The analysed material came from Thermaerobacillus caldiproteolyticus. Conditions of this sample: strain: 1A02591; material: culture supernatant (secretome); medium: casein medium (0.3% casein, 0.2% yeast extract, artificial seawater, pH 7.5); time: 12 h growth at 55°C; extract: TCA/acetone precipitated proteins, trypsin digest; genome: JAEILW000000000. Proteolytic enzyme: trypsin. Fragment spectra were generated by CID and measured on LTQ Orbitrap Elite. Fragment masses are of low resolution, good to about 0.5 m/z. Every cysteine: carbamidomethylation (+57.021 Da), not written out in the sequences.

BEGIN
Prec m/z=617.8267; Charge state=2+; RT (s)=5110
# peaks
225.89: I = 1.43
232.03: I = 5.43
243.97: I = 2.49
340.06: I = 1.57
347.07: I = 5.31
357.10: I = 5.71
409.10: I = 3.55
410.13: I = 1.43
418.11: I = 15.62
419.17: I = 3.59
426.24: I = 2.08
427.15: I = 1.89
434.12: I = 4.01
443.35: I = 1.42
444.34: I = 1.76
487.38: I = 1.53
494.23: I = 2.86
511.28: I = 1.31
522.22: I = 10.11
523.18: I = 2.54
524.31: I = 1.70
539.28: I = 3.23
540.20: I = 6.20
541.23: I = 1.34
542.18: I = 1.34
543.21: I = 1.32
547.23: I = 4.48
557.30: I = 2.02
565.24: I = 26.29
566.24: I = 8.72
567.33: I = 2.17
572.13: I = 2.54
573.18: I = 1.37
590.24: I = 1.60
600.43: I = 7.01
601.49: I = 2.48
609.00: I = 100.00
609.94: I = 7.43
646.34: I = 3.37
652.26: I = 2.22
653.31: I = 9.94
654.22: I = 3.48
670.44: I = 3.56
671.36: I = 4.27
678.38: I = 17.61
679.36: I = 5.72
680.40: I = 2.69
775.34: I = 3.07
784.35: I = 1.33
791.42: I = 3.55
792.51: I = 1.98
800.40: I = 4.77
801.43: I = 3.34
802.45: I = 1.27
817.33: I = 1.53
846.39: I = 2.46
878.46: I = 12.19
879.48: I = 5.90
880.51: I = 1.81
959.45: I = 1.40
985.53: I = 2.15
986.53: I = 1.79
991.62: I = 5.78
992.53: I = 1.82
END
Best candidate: QDISLLFADGR (firm)
Modified residues: none
Molecular formula: C54H87N15O18
Calculated monoisotopic mass: 1233.6354 Da
Share of listed intensity explained: 75%
Precursor neutral mass: 1233.639 Da
Order not shown by the fragments: Q1-D2, G10-R11
Fragment annotation: 232.03 [y2] | 347.07 [y3] | 418.11 [y4] | 565.24 [y5] | 678.38 [y6] | 791.42 [y7] | 878.46 [y8] | 991.62 [y9] | 243.97 [b2] | 357.10 [b3] | 557.30 [b5] | 670.44 [b6] | 547.23 [y5-H2O] | 426.24 [b4-H2O] | 539.28 [b5-H2O] | 540.20 [b5-NH3] | 652.26 [b6-H2O] | 653.31 [b6-NH3] | 800.40 [b7-NH3] | 985.53 [b9-H2O] | 609.00 [parent-H2O++] | 419.17 [y4 isotope] | 541.23 [b5-NH3 isotope] | 566.24 [y5 isotope] | 654.22 [b6-NH3 isotope] | 679.36 [y6 isotope] | 792.51 [y7 isotope] | 879.48 [y8 isotope] | 992.53 [y9 isotope]